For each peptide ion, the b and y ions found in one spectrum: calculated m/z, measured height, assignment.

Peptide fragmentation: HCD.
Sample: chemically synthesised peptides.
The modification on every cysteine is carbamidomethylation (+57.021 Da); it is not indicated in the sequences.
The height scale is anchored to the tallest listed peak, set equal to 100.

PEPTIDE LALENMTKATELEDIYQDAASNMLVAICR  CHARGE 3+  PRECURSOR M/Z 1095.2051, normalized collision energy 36
#1 [175.119,52.0%] y1
#2 [185.128,31.0%] b2
#3 [298.213,19.0%] b3
#4 [335.150,58.0%] y2
#5 [448.234,28.0%] y3
#6 [519.271,100.0%] y4
#7 [601.808,6.0%] b11^2+
#8 [618.339,52.0%] y5
#9 [672.339,7.0%] b6
#10 [731.423,49.0%] y6
#11 [773.386,7.0%] b7
#12 [780.385,9.0%] b14^2+
#13 [862.464,33.0%] y7
#14 [972.518,25.0%] b9
#15 [976.507,46.0%] y8
#16 [1063.539,90.0%] y9
#17 [1134.576,73.0%] y10
#18 [1202.609,21.0%] b11
#19 [1205.613,63.0%] y11
#20 [1320.640,60.0%] y12
#21 [1448.698,23.0%] y13
#22 [1559.762,10.0%] b14
#23 [1611.762,8.0%] y14

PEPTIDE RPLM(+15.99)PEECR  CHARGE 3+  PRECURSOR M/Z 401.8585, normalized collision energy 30
#1 [175.119,7.0%] y1
#2 [254.161,17.0%] b2
#3 [257.644,5.0%] b4^2+
#4 [335.150,15.0%] y2
#5 [345.647,12.0%] y5^2+
#6 [367.245,100.0%] b3
#7 [464.192,20.0%] y3
#8 [514.281,15.0%] b4
#9 [593.235,10.0%] y4
#10 [690.288,75.0%] y5

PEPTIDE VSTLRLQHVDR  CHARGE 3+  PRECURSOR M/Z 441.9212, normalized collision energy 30
#1 [175.119,9.0%] y1
#2 [187.108,6.0%] b2
#3 [263.640,2.0%] y4^2+
#4 [290.146,2.0%] y2
#5 [389.214,4.0%] y3
#6 [462.262,2.0%] y7^2+
#7 [518.804,6.0%] y8^2+
#8 [526.273,3.0%] y4
#9 [569.328,40.0%] y9^2+
#10 [612.844,100.0%] y10^2+
#11 [654.332,1.0%] y5
#12 [767.416,2.0%] y6
#13 [798.483,1.0%] b7

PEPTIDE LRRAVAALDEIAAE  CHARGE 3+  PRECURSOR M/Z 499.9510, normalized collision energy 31
#1 [148.060,35.0%] y1
#2 [219.098,21.0%] y2
#3 [290.135,2.0%] y3
#4 [426.282,3.0%] b8^2+
#5 [483.796,44.0%] b9^2+
#6 [548.317,100.0%] b10^2+
#7 [604.859,56.0%] b11^2+
#8 [640.378,62.0%] b12^2+
#9 [675.896,13.0%] b13^2+
#10 [966.584,2.0%] b9

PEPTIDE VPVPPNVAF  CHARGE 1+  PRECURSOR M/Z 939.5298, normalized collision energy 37
#1 [166.086,3.0%] y1
#2 [197.128,28.0%] b2
#3 [237.123,4.0%] y2
#4 [296.197,3.0%] b3
#5 [393.250,10.0%] b4
#6 [547.287,16.0%] y5
#7 [604.345,4.0%] b6
#8 [644.340,100.0%] y6

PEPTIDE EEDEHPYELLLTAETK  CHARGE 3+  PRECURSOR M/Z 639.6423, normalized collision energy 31
#1 [147.113,26.0%] y1
#2 [248.160,27.0%] y2
#3 [377.203,6.0%] y3
#4 [448.240,27.0%] y4
#5 [549.288,89.0%] y5
#6 [662.372,100.0%] y6
#7 [707.882,6.0%] y12^2+
#8 [775.456,42.0%] y7
#9 [888.540,16.0%] y8
#10 [894.439,6.0%] y15^2+
#11 [1029.380,13.0%] b8
#12 [1142.464,14.0%] b9
#13 [1277.699,5.0%] y11

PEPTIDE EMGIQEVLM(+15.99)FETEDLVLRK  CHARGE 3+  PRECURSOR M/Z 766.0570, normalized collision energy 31
#1 [147.113,40.8%] y1
#2 [261.090,26.5%] b2
#3 [303.214,22.4%] y2
#4 [318.112,49.0%] b3
#5 [416.298,28.6%] y3
#6 [515.366,24.5%] y4
#7 [551.809,8.2%] y9^2+
#8 [625.343,24.5%] y10^2+
#9 [628.450,44.9%] y5
#10 [698.861,61.2%] y11^2+
#11 [743.477,28.6%] y6
#12 [755.403,87.7%] y12^2+
#13 [804.937,63.3%] y13^2+
#14 [869.458,93.9%] y14^2+
#15 [872.520,22.4%] y7
#16 [933.487,100.0%] y15^2+
#17 [973.568,65.3%] y8
#18 [1018.540,59.2%] y17^2+
#19 [1102.610,46.9%] y9
#20 [1249.679,67.3%] y10
#21 [1396.714,24.5%] y11
#22 [1509.798,18.4%] y12